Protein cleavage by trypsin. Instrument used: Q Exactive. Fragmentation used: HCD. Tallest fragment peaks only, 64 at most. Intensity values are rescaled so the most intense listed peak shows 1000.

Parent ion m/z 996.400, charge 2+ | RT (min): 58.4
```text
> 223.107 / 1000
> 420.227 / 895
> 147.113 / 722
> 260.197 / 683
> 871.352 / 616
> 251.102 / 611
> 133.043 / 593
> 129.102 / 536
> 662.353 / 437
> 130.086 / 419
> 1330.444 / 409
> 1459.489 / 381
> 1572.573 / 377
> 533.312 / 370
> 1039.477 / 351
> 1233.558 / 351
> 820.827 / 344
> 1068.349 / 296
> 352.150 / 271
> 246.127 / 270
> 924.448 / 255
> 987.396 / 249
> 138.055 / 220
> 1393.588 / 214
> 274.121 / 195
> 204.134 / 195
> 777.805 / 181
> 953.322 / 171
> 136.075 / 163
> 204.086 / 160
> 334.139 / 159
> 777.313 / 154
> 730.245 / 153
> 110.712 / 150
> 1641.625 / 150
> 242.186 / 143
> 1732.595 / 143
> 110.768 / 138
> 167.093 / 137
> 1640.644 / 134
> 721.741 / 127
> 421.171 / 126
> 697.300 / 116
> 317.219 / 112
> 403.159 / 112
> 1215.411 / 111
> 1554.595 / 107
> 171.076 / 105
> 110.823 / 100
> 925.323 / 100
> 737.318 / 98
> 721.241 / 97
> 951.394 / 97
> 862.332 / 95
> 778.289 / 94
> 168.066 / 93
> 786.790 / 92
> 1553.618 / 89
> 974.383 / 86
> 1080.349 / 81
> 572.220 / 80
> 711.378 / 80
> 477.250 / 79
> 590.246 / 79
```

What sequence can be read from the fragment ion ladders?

The precursor ion at m/z 996.400 carries charge 2+, so its neutral mass is 1990.785 Da.

y ladder (C-terminus first), start = water + proton (19.018):
y1 147.113: +128.095 = K
y2 260.197: +113.084 = L/I
y3 420.227: +160.030 = C(+57.02)
y4 533.312: +113.085 = L/I
y5 662.353: +129.041 = E
y7 924.448: +262.095 = possibly D + F, or M + M
y8 1039.477: +115.029 = D
y9 1233.558: +194.081 = H(+57.02)
y10 1393.588: +160.030 = C(+57.02)
y11 1553.618: +160.030 = C(+57.02)
y12 1640.644: +87.026 = S
From the last y ion up to MH+: 351.15 = residues left unassigned

The b series is read from the N-terminus and starts from a proton (1.007):
b2 251.102: +250.095 = possibly S + Y
b3 352.150: +101.048 = T
b 953.322: +601.172 = residues left unassigned
b 1068.349: +115.027 = D
b 1215.411: +147.062 = F
b 1330.444: +115.033 = D
b 1459.489: +129.045 = E
b 1572.573: +113.084 = L/I
b 1732.595: +160.022 = C(+57.02)
How far from the last b ion to MH+ minus water? 241.19 = possibly K + L/I

So far the sequence reads [gap 250.095]TSC(+57.02)C(+57.02)H(+57.02)DFDELC(+57.02)LK, with masses in place of the unread parts. Mass does not tell L from I, so L stands for either.

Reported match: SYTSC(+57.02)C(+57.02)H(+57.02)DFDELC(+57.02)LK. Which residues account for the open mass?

The gap of 250.095 is SY, calculated 250.095.
The whole peptide comes to 1990.786 Da, against 1990.785 measured.

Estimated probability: 90%
Identified fragments:
- 129.10: y1-H2O
- 130.09: y1-NH3
- 133.04: Imm-C(cam)
- 136.08: Imm-Y
- 147.11: y1
- 223.11: a2
- 242.19: y2-H2O
- 246.13: LC(+57.02)-CO internal
- 251.10: b2
- 260.20: y2
- 274.12: LC(+57.02) internal
- 334.14: b3-H2O
- 352.15: b3
- 420.23: y3
- 421.17: b4-H2O
- 533.31: y4
- 662.35: y5
- 697.30: y10 2+
- 721.24: b11-H2O 2+
- 721.74: b11-H2O 2+ 13C
- 730.25: b11 2+
- 777.31: y11 2+
- 786.79: b12 2+
- 820.83: y12 2+
- 871.35: y13 2+
- 924.45: y7
- 925.32: a7
- 953.32: b7
- 987.40: p-H2O 2+
- 1039.48: y8
- 1068.35: b8
- 1215.41: b9
- 1233.56: y9
- 1330.44: b10
- 1393.59: y10
- 1459.49: b11
- 1553.62: y11
- 1572.57: b12
- 1640.64: y12
- 1732.60: b13